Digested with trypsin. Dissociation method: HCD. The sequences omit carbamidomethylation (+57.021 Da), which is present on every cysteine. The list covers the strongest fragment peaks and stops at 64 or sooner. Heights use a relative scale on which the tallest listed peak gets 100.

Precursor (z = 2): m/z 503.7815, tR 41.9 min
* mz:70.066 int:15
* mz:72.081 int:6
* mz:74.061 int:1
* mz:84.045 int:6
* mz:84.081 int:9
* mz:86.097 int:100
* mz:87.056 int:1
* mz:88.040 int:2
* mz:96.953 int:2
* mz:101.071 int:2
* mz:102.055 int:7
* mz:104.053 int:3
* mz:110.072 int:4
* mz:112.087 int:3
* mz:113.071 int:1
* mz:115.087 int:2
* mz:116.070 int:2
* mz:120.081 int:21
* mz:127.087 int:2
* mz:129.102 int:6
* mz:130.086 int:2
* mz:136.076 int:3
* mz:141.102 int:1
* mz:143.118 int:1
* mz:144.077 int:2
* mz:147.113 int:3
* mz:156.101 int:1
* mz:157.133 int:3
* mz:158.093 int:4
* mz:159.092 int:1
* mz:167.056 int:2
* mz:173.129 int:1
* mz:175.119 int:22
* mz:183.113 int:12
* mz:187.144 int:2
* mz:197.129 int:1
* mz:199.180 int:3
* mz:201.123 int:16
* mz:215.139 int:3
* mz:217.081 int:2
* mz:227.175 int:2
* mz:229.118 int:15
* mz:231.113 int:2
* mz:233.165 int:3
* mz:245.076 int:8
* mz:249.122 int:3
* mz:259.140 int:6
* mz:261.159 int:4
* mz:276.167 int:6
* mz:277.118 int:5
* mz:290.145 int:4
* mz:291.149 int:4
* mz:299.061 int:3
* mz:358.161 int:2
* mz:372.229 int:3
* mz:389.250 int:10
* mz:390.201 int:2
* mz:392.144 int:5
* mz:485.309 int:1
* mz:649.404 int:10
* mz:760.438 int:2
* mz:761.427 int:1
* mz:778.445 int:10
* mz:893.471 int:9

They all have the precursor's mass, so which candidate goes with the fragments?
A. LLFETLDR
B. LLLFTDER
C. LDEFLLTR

Option C. A count of matched b and y ions gives 4 for A, 3 for B and 8 for C.

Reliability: 99%
Explained peaks: 74.061 is imm T, 84.045 is imm E-H2O, 86.097 is imm L/I, 88.040 is imm D, 102.055 is imm E, 112.087 is imm R-NH3, 120.081 is imm F, 158.093 is y(1)-NH3, 175.119 is y(1), 187.144 is LT-CO internal, 197.129 is LT-H2O internal, 199.180 is LL-CO internal, 201.123 is a(2), 215.139 is LT internal, 217.081 is DE-CO internal, 227.175 is LL internal, 229.118 is b(2), 233.165 is FL-CO internal, 245.076 is DE internal, 249.122 is EF-CO internal, 259.140 is y(2)-NH3, 261.159 is FL internal, 276.167 is y(2), 277.118 is EF internal, 358.161 is b(3), 389.250 is y(3), 390.201 is EFL internal, 392.144 is DEF internal, 485.309 is y(4)-NH3, 649.404 is y(5), 760.438 is y(6)-H2O, 778.445 is y(6), 893.471 is y(7)